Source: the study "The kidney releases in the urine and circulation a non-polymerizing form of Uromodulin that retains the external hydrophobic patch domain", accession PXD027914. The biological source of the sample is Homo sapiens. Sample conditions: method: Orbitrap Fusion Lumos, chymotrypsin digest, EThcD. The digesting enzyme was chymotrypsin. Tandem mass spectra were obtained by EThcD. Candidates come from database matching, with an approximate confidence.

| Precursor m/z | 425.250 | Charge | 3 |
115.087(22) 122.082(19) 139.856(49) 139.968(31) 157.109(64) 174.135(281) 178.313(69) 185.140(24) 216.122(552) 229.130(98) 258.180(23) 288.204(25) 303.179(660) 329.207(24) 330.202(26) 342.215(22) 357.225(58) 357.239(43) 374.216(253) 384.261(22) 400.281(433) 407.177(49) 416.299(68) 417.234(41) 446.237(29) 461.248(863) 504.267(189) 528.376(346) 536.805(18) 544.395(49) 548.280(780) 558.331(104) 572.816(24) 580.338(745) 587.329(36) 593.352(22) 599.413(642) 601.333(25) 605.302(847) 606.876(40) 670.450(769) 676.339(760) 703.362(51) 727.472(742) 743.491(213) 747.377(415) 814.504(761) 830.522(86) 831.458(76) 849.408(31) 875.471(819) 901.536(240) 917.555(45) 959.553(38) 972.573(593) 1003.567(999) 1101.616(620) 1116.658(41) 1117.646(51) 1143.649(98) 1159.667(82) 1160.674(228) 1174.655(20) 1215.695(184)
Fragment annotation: y(2) +RL 288.204 | y(3) +K 416.299 | y(4) +K 544.395 | y(7) +GAA 743.491 | y(8) +S 830.522 | y(9) +S 917.555 | y(10)+++ +A 330.202 | z(3) +KRL 400.281 | z(4) +K 528.376 | z(5) +A 599.413 | z(6) +A 670.450 | z(7) +G 727.472 | z(8) +S 814.504 | z(9) +S 901.536 | z(10) +A 972.573 | z(11) +E 1101.616 | c(1) +R 174.135 | c(2) +E 303.179 | c(3) +A 374.216 | c(4) +S 461.248 | c(5) +S 548.280 | c(6) +G 605.302 | c(7) +A 676.339 | c(8) +A 747.377 | c(9) +K 875.471 | c(10) +K 1003.567 | c(11) +R 1159.667 | c(11)++ 580.338
Assignment: REASSGAAKKRL
Assignment confidence: near certain
Also possible: none in contention
PTMs: none
Theoretical neutral mass: 1272.7262 Da
Bond coverage: 11 of 11
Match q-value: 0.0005
Protein match: Collagen alpha-1(VI) chain (COL6A1, P12109)
Species: Homo sapiens
Observed mass: 1272.728 Da
Residues the ladder does not order: none